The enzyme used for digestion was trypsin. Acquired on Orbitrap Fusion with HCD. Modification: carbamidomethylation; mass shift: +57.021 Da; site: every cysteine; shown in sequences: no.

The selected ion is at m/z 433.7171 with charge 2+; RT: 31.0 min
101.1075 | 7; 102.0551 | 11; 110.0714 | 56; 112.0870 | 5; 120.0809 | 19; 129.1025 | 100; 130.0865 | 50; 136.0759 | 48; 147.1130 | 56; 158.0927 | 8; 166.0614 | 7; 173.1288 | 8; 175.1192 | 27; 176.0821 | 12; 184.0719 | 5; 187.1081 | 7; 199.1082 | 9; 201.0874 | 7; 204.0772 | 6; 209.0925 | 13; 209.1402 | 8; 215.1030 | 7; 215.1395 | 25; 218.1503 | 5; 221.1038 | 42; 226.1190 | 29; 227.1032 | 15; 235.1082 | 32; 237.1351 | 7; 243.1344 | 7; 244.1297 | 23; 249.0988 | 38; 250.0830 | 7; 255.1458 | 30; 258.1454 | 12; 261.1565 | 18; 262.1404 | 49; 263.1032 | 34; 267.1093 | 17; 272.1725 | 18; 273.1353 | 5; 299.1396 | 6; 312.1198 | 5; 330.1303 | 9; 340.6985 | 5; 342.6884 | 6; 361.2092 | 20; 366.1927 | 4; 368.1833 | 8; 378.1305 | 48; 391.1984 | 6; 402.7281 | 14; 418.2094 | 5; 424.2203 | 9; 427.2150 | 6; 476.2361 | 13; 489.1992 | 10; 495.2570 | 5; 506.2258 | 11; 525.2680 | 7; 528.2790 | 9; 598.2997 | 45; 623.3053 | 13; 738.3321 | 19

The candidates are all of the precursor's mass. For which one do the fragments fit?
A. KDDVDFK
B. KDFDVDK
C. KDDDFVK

Answer: B (KDFDVDK). Count of matched b and y ions: 4 for A, 9 for B and 4 for C.

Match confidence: 99%
Marked peaks:
- y1, 147.11
- y2, 262.14
- y3, 361.21
- y4, 476.24
- y5, 623.31
- y6, 738.33
- b2, 244.13
- b3, 391.20
- b4, 506.23
- y1-H2O, 129.10
- y1-NH3, 130.09
- b2-H2O, 226.12
- b2-NH3, 227.10
- b4-NH3, 489.20
- a1, 101.11
- int. DVD, 330.13
- int. DFD, 378.13
- immonium F, 120.08